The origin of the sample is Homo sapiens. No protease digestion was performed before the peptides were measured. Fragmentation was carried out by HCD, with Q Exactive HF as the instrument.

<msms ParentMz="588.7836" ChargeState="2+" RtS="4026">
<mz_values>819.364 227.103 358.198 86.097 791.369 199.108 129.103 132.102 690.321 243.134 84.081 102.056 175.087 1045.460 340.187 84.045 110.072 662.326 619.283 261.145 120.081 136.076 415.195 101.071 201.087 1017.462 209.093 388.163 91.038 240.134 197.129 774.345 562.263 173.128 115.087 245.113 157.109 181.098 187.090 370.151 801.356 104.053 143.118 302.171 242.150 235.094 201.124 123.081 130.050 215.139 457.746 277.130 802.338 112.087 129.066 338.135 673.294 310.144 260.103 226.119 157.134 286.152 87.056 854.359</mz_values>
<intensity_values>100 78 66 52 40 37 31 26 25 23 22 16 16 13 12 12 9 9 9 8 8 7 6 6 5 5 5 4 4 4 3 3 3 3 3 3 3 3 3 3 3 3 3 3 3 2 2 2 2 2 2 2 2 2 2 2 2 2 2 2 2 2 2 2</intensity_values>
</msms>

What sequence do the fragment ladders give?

Since the precursor at m/z 588.7836 has charge 2+, its neutral mass is 1175.553 Da.

The y ions, taken from the C-terminus, build up from water plus a proton (19.018):
y1 132.102: +113.084 = L/I
y2 261.145: +129.043 = E
y3 358.198: +97.053 = P
End of the y ladder to MH+: 818.36 = an unread stretch

b-ion series, N-terminus onward, starting at 1.007 (a proton):
b2 286.152: +285.145 = a gap consistent with E + R, or V + W
b3 415.195: +129.043 = E
b4 562.263: +147.068 = F
b5 619.283: +57.020 = G
b6 690.321: +71.038 = A
b7 819.364: +129.043 = E
b9 1045.460: +226.096 = a gap consistent with E + P
What is left from the last b ion to MH+ less water: 113.09 = L/I

Sequence with mass gaps: <285.145>EFGAEPEL. L is written for L/I.

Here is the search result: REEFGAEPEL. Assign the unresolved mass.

RE accounts for the 285.145 gap (calc. 285.144).
Whole peptide: calculated 1175.546 Da, measured 1175.553.

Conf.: 0.99
Peak identities: 132.102 = y_1, 261.145 = y_2, 358.198 = y_3, 286.152 = b_2, 415.195 = b_3, 562.263 = b_4, 619.283 = b_5, 310.144 = b_5++, 690.321 = b_6, 819.364 = b_7, 1045.460 = b_9, 243.134 = y_2-H2O, 340.187 = y_3-H2O, 673.294 = b_6-NH3, 801.356 = b_7-H2O, 802.338 = b_7-NH3, 662.326 = a_6, 791.369 = a_7, 1017.462 = a_9, 101.071 = internal GA-CO, 129.066 = internal GA, 199.108 = internal EP-CO, 201.087 = internal AE, 209.093 = internal EP-H2O, 227.103 = internal EP, 84.045 = imm(E-H2O), 86.097 = imm(L/I), 102.056 = imm(E), 112.087 = imm(R-NH3), 120.081 = imm(F)